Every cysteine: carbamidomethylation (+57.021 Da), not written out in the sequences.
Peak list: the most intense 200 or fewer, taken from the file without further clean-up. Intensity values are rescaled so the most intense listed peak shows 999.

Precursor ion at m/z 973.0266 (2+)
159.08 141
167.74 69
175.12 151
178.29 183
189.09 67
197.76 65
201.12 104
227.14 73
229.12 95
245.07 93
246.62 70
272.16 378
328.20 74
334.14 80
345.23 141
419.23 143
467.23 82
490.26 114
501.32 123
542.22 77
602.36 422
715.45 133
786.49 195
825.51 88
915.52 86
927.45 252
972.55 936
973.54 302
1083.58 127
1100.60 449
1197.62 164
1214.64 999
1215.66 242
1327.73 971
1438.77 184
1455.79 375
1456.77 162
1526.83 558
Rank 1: SALFAQLNQGEAITK[Formyl]GLR (confidence 90%)
Mods: formylation on K15
Precursor mass error: -2.2 ppm
Bonds covered: 14 of 17
Protein: Adenylyl cyclase-associated protein 2 (CAP2, P40123)
Precursor neutral mass: 1944.039 Da
Order not shown by the fragments: S1-A2, Q9-G10, G16-L17
Explained peaks: 159.08 b2, 175.12 y1, 272.16 b3, 328.20 y3-NH3, 345.23 y3, 419.23 b4, 490.26 b5, 501.32 y4, 602.36 y5, 715.45 y6, 786.49 y7, 915.52 y8, 1083.58 y10-NH3, 1100.60 y10, 1197.62 y11-NH3, 1214.64 y11, 1327.73 y12, 1438.77 y13-NH3, 1455.79 y13, 1526.83 y14

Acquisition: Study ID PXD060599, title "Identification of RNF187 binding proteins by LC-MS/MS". This sample is of Homo sapiens origin. Conditions of this sample: strain: human spermatogonial stem cell line; material: cell lysate immunoprecipitate; treatment: GFP control (anti-Flag IP); genotype: GFP control plasmid; medium: DMEM/F-12 with 10% FBS; extract: anti-Flag immunoprecipitation, in-gel tryptic digest. Proteolysis was carried out with trypsin. For these measurements the instrument was Orbitrap Fusion Lumos. The software merged each recognised isotope cluster into one peak at charge 1.